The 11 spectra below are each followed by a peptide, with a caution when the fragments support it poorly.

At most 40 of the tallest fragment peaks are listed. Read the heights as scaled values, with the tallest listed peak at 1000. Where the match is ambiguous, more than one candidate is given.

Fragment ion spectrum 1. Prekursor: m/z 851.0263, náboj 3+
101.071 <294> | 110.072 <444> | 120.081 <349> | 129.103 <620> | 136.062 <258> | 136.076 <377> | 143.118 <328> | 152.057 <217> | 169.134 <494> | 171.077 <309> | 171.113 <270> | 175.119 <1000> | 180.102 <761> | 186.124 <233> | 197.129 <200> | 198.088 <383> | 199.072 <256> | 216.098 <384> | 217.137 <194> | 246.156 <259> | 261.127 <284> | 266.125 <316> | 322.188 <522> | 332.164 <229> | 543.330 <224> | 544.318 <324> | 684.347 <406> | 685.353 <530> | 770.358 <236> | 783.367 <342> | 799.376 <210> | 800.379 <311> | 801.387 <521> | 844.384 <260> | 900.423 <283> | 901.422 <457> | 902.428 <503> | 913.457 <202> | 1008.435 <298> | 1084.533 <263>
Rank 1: no confident match

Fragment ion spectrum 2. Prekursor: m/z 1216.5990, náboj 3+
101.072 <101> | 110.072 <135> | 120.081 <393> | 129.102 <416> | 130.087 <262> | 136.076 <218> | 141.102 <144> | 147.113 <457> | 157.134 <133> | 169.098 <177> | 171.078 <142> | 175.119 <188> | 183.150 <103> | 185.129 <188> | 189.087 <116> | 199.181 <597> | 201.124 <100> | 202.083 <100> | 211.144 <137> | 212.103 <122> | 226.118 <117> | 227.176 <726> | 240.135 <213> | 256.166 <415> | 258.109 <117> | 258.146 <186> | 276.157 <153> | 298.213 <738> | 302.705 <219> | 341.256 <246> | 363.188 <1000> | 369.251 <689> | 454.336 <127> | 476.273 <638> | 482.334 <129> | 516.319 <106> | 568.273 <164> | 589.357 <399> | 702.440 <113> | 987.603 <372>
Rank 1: LLAAIFTTRPTSFVENSSTSYSSS[+79.9663]TTNLLLSEK selected as M+2, 15%; alternatively LLAAIFTTRPTSFVENSSTSYSS[+79.9663]STTNLLLSEK selected as M+2, 15%; alternatively LLAAIFTTRPTSFVENSSTSYS[+79.9663]SSTTNLLLSEK selected as M+2, 10%; alternatively LLAAIFTTRPTSFVENSSTSYSSSTT[+79.9663]NLLLSEK selected as M+2, 10%
Positional isomers that this scan does not fully resolve.
Annotated peaks for the first candidate: {"Imm-F": 120.081, "y1-H2O": 129.102, "y1-NH3": 130.087, "Imm-Y": 136.076, "y1": 147.113, "LA-CO internal": 157.134, "TS-H2O internal": 171.078, "LA internal": 185.129, "TS internal": 189.087, "a2": 199.181, "LS internal": 201.124, "NS internal": 202.083, "b2": 227.176, "LAA internal": 256.166, "y2-H2O": 258.146, "y2": 276.157, "b3": 298.213, "a4": 341.256, "y3": 363.188, "b4": 369.251, "y4": 476.273, "b5": 482.334, "y5": 589.357, "y6": 702.440, "b9": 987.603}

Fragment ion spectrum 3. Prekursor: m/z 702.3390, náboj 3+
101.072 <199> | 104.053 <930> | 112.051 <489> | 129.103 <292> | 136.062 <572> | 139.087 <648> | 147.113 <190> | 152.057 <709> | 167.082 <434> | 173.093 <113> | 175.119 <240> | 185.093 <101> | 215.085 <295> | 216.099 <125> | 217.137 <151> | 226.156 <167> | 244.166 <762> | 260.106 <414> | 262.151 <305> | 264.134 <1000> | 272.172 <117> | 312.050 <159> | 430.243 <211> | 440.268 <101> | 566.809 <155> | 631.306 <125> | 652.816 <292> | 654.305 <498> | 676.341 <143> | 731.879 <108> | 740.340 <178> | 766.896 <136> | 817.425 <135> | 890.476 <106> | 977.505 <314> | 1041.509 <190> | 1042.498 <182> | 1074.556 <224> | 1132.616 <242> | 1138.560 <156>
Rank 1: GAMLTASQNPGERPPTAT[+79.9663]PK selected as M+1, 75%; alternatively GAMLTASQNPGERPPT[+79.9663]ATPK selected as M+1, 15%
Positional isomers that this scan does not fully resolve.
Annotated peaks for the first candidate: {"a2": 101.072, "Imm-M": 104.053, "y1-H2O": 129.103, "y1": 147.113, "y2-H2O": 226.156, "y2": 244.166, "b3": 260.106, "y11-H3PO4^2+": 566.809, "y15-H3PO4^2+": 766.896, "y16-H3PO4^2+": 817.425, "y11-H3PO4": 1132.616}

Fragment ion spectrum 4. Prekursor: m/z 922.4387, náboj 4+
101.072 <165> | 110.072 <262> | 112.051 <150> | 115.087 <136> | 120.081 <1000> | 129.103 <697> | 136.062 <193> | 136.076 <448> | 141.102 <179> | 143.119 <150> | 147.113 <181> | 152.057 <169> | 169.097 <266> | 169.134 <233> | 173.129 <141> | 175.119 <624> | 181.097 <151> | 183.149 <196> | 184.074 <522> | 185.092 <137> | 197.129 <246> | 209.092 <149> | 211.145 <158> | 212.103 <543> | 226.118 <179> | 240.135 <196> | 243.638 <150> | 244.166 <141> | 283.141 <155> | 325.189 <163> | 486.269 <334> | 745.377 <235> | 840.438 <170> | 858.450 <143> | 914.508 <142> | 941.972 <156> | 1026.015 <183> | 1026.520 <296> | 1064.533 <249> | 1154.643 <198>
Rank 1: KSQAAAASGASS[+79.9663]PAPNASPAPASSAYNKPYTGDVEKR selected as M+2, 25%; alternatively KSQAAAASGASSPAPNAS[+79.9663]PAPASSAYNKPYTGDVEKR selected as M+2, 20%; alternatively KSQAAAAS[+79.9663]GASSPAPNASPAPASSAYNKPYTGDVEKR selected as M+2, 10%; alternatively KSQAAAASGAS[+79.9663]SPAPNASPAPASSAYNKPYTGDVEKR selected as M+2, 5%
Positional isomers that this scan does not fully resolve.
Annotated peaks for the first candidate: {"Imm-Q": 101.072, "Imm-Y": 136.076, "y1": 175.119, "APA internal": 240.135, "b5^2+": 243.638, "APN internal": 283.141, "b5": 486.269, "y17^2+": 941.972, "y19^2+": 1026.015, "y19^2+ isotope": 1026.520, "y9": 1064.533}

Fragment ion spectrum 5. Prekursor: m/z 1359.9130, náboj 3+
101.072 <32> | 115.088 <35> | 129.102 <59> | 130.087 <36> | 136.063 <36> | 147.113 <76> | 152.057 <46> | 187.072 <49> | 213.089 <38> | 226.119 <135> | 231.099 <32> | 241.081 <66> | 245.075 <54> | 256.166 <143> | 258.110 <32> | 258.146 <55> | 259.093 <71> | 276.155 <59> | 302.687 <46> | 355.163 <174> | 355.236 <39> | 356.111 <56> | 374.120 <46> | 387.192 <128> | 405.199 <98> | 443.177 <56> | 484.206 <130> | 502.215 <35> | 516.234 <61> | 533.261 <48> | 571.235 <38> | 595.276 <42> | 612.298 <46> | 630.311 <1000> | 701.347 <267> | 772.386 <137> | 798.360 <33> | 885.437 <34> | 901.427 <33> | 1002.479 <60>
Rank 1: unidentified

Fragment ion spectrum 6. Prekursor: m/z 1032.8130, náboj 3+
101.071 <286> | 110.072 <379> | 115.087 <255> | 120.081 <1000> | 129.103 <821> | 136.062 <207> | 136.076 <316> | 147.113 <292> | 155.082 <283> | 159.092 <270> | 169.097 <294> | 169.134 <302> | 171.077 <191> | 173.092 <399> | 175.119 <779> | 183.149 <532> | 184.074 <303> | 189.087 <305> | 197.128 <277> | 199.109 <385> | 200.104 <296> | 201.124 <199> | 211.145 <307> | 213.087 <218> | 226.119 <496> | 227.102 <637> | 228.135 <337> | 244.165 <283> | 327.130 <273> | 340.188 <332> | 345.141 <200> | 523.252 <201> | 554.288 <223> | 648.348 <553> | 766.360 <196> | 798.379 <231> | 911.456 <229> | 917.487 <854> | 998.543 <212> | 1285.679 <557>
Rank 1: T[+79.9663]DSAFLRPVLMSSASFSEGDPTAPTFQR selected as M+1, 35%; alternatively TDS[+79.9663]AFLRPVLMSSASFSEGDPTAPTFQR selected as M+1, 20%
Positional isomers that this scan does not fully resolve.
Annotated peaks for the first candidate: {"Imm-Q": 101.071, "Imm-F": 120.081, "y1": 175.119, "y5": 648.348, "y8": 917.487}

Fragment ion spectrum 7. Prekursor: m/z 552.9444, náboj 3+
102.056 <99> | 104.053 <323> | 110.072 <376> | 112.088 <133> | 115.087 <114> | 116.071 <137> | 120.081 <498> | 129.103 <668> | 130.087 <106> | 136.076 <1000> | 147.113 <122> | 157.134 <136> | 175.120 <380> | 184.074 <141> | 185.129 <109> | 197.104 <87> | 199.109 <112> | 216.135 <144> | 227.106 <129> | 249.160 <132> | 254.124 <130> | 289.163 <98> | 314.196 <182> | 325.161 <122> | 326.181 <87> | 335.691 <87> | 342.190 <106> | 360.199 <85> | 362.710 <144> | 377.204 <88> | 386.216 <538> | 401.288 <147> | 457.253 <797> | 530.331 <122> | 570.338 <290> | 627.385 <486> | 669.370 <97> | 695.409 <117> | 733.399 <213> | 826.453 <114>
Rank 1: SKS[+79.9663]PSLLMYLAGGRP, 70%; alternatively SKSPS[+79.9663]LLMYLAGGRP, 25%
Positional isomers that this scan does not fully resolve.
Annotated peaks for the first candidate: {"Imm-M": 104.053, "Imm-R-NH3": 112.088, "y1": 116.071, "Imm-Y": 136.076, "LA-CO internal": 157.134, "LA internal": 185.129, "b2-NH3": 199.109, "b2": 216.135, "AGGR internal": 342.190, "y4": 386.216, "y5": 457.253, "y6": 570.338, "b7-H3PO4": 695.409, "y7": 733.399, "b8-H3PO4": 826.453}

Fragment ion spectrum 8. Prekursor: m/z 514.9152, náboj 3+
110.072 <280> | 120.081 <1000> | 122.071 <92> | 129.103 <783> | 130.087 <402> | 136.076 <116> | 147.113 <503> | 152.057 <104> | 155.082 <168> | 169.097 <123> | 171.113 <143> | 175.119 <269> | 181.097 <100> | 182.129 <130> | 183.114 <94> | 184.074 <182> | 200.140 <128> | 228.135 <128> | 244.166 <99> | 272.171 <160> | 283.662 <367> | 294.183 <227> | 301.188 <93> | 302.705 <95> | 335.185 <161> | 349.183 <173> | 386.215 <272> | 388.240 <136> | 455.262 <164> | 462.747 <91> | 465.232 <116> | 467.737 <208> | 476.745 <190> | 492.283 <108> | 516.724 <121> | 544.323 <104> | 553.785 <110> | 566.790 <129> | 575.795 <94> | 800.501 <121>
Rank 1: RRPSS[+79.9663]MPGTPTFK selected as M+1, 30%; alternatively RRPS[+79.9663]SMPGTPTFK selected as M+1, 20%
Positional isomers that this scan does not fully resolve.
Annotated peaks for the first candidate: {"Imm-F": 120.081, "y1-H2O": 129.103, "y1-NH3": 130.087, "y1": 147.113, "b5-H3PO4^2+": 283.662, "y2": 294.183, "b6-H3PO4^2+": 349.183, "b9-H3PO4^2+": 476.745, "y4": 492.283, "b9-H2O^2+": 516.724, "b11-H3PO4^2+": 575.795}

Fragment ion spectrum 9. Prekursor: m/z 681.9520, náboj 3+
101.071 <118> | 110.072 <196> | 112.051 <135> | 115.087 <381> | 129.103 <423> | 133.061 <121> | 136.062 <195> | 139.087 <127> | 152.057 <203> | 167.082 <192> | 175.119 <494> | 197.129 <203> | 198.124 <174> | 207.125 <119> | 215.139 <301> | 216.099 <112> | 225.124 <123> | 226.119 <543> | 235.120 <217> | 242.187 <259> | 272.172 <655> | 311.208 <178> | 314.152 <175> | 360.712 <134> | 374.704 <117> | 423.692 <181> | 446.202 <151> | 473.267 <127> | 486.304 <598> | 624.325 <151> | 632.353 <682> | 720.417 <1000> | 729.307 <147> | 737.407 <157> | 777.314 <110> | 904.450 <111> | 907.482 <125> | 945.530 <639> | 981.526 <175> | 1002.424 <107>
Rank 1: no confident match

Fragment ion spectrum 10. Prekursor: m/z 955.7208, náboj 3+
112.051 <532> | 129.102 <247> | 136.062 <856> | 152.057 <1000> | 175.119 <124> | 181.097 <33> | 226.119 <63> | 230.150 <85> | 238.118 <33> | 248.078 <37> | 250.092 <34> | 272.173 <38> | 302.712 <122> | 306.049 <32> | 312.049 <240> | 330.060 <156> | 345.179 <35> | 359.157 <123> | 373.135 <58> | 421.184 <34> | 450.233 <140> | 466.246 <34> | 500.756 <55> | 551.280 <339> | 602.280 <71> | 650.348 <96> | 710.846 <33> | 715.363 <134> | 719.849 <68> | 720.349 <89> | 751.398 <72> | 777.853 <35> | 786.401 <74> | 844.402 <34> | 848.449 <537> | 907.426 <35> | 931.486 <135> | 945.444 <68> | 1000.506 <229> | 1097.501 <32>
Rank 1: TKDGAEIETS[+79.9663]T[+79.9663]PGGSGTST[+79.9663]PTVTSSTR, 55%; alternatively TKDGAEIETST[+79.9663]PGGSGT[+79.9663]ST[+79.9663]PTVTSSTR, 30%; alternatively TKDGAEIETS[+79.9663]TPGGSGT[+79.9663]ST[+79.9663]PTVTSSTR, 15%
Positional isomers that this scan does not fully resolve.
Annotated peaks for the first candidate: {"y1": 175.119, "b2": 230.150, "b3": 345.179, "DGAE internal": 373.135, "y4": 450.233, "y9-H3PO4^2+": 466.246, "y5": 551.280, "b6": 602.280, "y6": 650.348, "b7": 715.363, "y7": 751.398, "y16-H2O^2+": 777.853, "b8": 844.402, "y8": 848.449, "y9-H3PO4": 931.486, "b9": 945.444}

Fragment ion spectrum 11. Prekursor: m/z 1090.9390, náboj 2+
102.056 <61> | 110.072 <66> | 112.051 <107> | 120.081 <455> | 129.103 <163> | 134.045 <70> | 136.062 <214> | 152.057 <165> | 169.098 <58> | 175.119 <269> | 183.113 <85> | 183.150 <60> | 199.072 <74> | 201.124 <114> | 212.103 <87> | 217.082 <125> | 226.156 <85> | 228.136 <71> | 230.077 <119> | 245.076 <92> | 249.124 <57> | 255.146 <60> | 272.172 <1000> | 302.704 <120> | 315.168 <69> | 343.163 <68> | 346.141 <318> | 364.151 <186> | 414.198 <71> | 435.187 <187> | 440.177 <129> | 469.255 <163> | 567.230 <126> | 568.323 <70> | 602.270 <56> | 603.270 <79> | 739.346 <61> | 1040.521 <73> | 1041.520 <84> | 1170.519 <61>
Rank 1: DTFALNDAGDEM[+15.9949]SMVGGT[+79.9663]PR selected as M+1, 70%; alternatively DTFALNDAGDEMSM[+15.9949]VGGT[+79.9663]PR selected as M+1, 15%
Positional isomers that this scan does not fully resolve.
Annotated peaks for the first candidate: {"Imm-E": 102.056, "Imm-F": 120.081, "y1": 175.119, "b2-H2O": 199.072, "b2": 217.082, "LN internal": 228.136, "ND internal": 230.077, "DE internal": 245.076, "TF internal": 249.124, "y2-NH3": 255.146, "y2": 272.172, "LND internal": 343.163, "b3-H2O": 346.141, "b3": 364.151, "ALND internal": 414.198, "b4": 435.187, "y5-H3PO4": 469.255, "y5": 567.230, "y6-H3PO4": 568.323}

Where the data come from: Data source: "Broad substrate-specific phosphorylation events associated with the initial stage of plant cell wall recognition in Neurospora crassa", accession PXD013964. Sample organism: Neurospora crassa. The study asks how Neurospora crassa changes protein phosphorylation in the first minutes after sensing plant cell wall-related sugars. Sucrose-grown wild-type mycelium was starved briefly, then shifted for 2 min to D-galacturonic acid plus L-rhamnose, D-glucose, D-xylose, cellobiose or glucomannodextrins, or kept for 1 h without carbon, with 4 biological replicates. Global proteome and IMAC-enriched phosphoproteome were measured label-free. Digestion enzyme: trypsin. The instrument in this experiment was Q Exactive.